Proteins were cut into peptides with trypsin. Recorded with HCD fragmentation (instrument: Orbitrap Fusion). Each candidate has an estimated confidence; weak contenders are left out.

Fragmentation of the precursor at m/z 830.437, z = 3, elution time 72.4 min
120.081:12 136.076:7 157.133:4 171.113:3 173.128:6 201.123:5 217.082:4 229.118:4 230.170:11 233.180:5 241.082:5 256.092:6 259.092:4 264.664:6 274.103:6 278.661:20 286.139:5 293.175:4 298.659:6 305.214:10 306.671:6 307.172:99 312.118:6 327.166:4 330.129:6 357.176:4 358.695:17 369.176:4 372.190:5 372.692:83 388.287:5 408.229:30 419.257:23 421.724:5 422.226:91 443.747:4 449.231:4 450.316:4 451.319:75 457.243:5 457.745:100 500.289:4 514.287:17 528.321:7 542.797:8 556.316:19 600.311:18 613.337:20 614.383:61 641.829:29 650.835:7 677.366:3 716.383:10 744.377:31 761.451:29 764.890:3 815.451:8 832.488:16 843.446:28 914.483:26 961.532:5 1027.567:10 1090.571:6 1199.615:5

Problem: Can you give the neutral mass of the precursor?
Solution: The value is 2488.289 Da, the product of (m/z − 1.00728) and 3.

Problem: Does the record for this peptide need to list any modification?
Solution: Yes, the following: a TMTpro tag on the N-terminus and a TMTpro tag on K17.

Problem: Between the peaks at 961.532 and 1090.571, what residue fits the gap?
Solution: With a residue mass of 129.043, glutamate (E) matches the gap of 129.039.

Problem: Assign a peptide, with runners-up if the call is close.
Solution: [TMTpro]-NHGMVALGDTVEEAFYK[TMTpro]
ID confidence: 0.99

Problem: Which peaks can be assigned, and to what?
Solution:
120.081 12 immonium F
136.076 7 immonium Y
157.133 4 ?
171.113 3 VA internal
173.128 6 TV-CO internal
201.123 5 TV internal
217.082 4 DT internal
229.118 4 VE internal
230.170 11 ?
233.180 5 ?
241.082 5 EE-H2O internal
256.092 6 GDT-H2O internal
259.092 4 EE internal
264.664 6 ?
274.103 6 GDT internal
278.661 20 b2++
286.139 5 LGD internal
293.175 4 ?
298.659 6 b3-NH3++
305.214 10 intact tag
306.671 6 ?
307.172 99 b3++
312.118 6 EEA-H2O internal
327.166 4 ?
330.129 6 EEA internal
357.176 4 ALGD internal
358.695 17 ?
369.176 4 ?
372.190 5 ?
372.692 83 b4++
388.287 5 ?
408.229 30 ?
419.257 23 b1
421.724 5 ?
422.226 91 b5++
443.747 4 ?
449.231 4 b6-NH3++
450.316 4 ?
451.319 75 y1
457.243 5 ?
457.745 100 b6++
500.289 4 ?
514.287 17 b7++
528.321 7 a2
542.797 8 b8++
556.316 19 b2
600.311 18 b9++
613.337 20 b3
614.383 61 y2
641.829 29 b10-H2O++
650.835 7 b10++
677.366 3 ?
716.383 10 a4
744.377 31 b4
761.451 29 y3
764.890 3 b12++
815.451 8 a5
832.488 16 y4
843.446 28 b5
914.483 26 b6
961.532 5 y5
1027.567 10 b7
1090.571 6 y6
1199.615 5 b9